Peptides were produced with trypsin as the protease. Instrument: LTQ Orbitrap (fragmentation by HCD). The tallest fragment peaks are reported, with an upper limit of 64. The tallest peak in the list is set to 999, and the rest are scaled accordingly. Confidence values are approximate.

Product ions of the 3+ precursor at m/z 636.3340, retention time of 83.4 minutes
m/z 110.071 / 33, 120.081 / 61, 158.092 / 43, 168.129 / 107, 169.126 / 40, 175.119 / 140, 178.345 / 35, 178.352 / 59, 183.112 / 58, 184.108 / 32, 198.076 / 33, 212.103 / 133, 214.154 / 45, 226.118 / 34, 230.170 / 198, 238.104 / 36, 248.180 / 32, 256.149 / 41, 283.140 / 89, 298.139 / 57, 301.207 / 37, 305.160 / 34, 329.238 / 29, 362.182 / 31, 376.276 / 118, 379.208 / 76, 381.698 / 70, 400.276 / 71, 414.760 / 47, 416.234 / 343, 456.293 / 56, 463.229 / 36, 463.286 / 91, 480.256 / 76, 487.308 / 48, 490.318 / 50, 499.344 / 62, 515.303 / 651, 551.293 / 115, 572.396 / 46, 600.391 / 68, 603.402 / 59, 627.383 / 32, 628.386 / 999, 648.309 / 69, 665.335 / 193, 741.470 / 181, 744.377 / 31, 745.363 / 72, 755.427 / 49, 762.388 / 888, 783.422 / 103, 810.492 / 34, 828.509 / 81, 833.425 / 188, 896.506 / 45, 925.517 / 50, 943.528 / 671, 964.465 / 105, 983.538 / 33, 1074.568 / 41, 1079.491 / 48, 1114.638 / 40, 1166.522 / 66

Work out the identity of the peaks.
175.119: y1; 379.208: y3; 480.256: y4; 551.293: y5; 665.335: y6; 762.388: y7; 381.698: y7++; 833.425: y8; 964.465: y9; 1079.491: y10; 1166.522: y11; 301.207: b1; 416.234: b2; 515.303: b3; 628.386: b4; 741.470: b5; 828.509: b6; 943.528: b7; 1074.568: b8; 158.092: y1-NH3; 305.160: y2-NH3; 362.182: y3-NH3; 463.229: y4-NH3; 648.309: y6-NH3; 744.377: y7-H2O; 745.363: y7-NH3; 810.492: b6-H2O; 925.517: b7-H2O; 487.308: a3; 600.391: a4; 184.108: internal PN-CO; 212.103: internal PN; 283.140: internal APN; 120.081: imm F; 230.170: whole tag

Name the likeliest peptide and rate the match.
* [+229.1629]-ADVILSDMAPNATGFR, 0.99
Further peaks fit a co-eluting peptide: [+229.1629]-VSYGFLSPPQLNK[+229.1629]/3 at m/z 636.70, with 376.276: y1; 490.318: y2; 603.402: y3; 783.422: b5; 896.506: b6; 983.538: b7